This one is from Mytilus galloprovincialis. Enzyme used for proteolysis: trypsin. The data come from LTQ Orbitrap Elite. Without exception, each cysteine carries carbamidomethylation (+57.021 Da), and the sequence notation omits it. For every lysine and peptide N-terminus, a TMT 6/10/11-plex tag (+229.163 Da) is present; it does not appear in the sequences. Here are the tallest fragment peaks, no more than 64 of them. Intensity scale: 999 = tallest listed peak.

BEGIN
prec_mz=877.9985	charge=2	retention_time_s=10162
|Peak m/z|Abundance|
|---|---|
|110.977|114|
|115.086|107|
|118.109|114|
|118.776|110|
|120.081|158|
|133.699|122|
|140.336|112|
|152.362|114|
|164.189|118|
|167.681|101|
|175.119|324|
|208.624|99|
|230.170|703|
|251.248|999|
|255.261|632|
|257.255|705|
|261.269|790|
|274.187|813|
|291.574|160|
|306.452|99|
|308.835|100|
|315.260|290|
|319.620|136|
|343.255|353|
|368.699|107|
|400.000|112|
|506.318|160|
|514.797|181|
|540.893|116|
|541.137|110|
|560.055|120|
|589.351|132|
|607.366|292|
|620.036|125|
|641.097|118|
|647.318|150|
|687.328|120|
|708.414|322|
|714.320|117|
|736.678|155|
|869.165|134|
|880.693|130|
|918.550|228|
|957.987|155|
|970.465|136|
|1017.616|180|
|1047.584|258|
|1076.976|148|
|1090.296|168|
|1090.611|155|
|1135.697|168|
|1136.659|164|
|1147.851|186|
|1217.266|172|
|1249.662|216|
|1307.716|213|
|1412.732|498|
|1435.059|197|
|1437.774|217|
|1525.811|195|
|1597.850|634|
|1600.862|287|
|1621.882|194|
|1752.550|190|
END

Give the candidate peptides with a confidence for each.
LYTTPLVYVSDVR
Certainty: 99%

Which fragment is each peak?
y1 175.12 | y2 274.19 | y9 1047.58 | y12 1412.73 | b1 343.26 | b2 506.32 | b3 607.37 | b4 708.41 | b6 918.55 | b7 1017.62 | b3-18 589.35 | a1 315.26 | whole tag 230.17

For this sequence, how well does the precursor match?
The error is +0.4 ppm, given a calculated m/z of 877.9981.

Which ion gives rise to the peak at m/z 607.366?
The peak at m/z 607.366 comes from b3, that is, the first 3 residues (LYT), charge 1+.